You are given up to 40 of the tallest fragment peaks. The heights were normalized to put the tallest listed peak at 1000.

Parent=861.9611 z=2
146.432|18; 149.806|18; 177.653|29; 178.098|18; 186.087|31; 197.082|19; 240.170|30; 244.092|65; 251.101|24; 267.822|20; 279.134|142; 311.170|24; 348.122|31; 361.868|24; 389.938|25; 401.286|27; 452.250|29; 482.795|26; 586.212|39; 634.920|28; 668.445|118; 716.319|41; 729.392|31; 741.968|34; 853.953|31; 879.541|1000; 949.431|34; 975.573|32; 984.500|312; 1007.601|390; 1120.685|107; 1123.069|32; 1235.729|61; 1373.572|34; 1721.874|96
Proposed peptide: SSENANIQPNPGLILR 90%
PTMs: none | Molecular formula: C73H123N23O25 | Protein: Mediator of RNA polymerase II transcription subunit 24 (Med24, Q99K74) | Protein positions: 395-410 | Species: Mus musculus | Measured neutral mass: 1721.908 Da | Order not shown by the fragments: S1-N6, P9-N10, P11-L13, I14-R16
Ion assignments:
146.432|18 unknown; 149.806|18 unknown; 177.653|29 unknown; 178.098|18 unknown; 186.087|31 int(NA); 197.082|19 unknown; 240.170|30 unknown; 244.092|65 int(EN); 251.101|24 unknown; 267.822|20 unknown; 279.134|142 unknown; 311.170|24 unknown; 348.122|31 unknown; 361.868|24 unknown; 389.938|25 unknown; 401.286|27 y3+; 452.250|29 unknown; 482.795|26 unknown; 586.212|39 b6-NH3+; 634.920|28 unknown; 668.445|118 y6+; 716.319|41 b7+; 729.392|31 unknown; 741.968|34 unknown; 853.953|31 unknown; 879.541|1000 y8+; 949.431|34 unknown; 975.573|32 unknown; 984.500|312 unknown; 1007.601|390 y9+; 1120.685|107 y10+; 1123.069|32 unknown; 1235.729|61 unknown; 1373.572|34 unknown; 1721.874|96 unknown

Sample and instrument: Sample: Mus musculus. The sample: material: RNA pull-down eluate from differentiated neuronal cell lysate; extract: desthiobiotinylated RNA affinity purification. The proteins were cleaved with trypsin. Acquisition instrument: Q Exactive HF. Fragments with a clear isotope pattern were recalculated as singly charged ions.